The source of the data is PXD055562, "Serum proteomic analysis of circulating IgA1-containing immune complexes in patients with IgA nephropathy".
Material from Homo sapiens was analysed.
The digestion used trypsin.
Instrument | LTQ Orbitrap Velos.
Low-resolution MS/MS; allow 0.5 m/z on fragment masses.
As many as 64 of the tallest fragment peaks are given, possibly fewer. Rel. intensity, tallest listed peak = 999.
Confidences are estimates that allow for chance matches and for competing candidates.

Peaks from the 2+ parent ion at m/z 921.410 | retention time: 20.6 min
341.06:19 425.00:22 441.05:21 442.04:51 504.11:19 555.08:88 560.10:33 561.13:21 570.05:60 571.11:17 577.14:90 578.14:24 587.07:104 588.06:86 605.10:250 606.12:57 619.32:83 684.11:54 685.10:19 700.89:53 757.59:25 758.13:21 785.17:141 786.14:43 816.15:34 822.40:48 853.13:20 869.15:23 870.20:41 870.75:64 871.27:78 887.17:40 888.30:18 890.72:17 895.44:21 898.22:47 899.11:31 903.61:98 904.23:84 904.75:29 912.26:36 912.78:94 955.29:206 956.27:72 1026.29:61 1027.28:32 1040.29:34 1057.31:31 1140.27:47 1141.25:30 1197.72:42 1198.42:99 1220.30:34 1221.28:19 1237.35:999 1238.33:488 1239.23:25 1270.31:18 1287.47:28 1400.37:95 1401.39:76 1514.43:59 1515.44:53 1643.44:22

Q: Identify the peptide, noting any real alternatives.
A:
1) TPENYPNAGLTENYCR (very strong, 99%)

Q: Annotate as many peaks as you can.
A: 441.05 -> y(3), 555.08 -> y(4), 785.17 -> y(6), 898.22 -> y(7), 955.29 -> y(8), 1026.29 -> y(9), 1237.35 -> y(11), 619.32 -> y(11)++, 1400.37 -> y(12), 700.89 -> y(12)++, 1514.43 -> y(13), 757.59 -> y(13)++, 1643.44 -> y(14), 822.40 -> y(14)++, 870.75 -> y(15)++, 442.04 -> b(4), 605.10 -> b(5), 816.15 -> b(7), 887.17 -> b(8), 1057.31 -> b(10), 1287.47 -> b(12), 1220.30 -> y(11)-NH3, 425.00 -> b(4)-NH3, 587.07 -> b(5)-H2O, 869.15 -> b(8)-H2O, 870.20 -> b(8)-NH3, 1040.29 -> b(10)-NH3, 1270.31 -> b(12)-NH3, 577.14 -> a(5), 912.26 -> precursor-H2O++, 606.12 -> b(5) 13C, 786.14 -> y(6) 13C, 888.30 -> b(8) 13C, 899.11 -> y(7) 13C, 956.27 -> y(8) 13C, 1027.28 -> y(9) 13C, 1221.28 -> y(11)-NH3 13C, 1238.33 -> y(11) 13C, 1515.44 -> y(13) 13C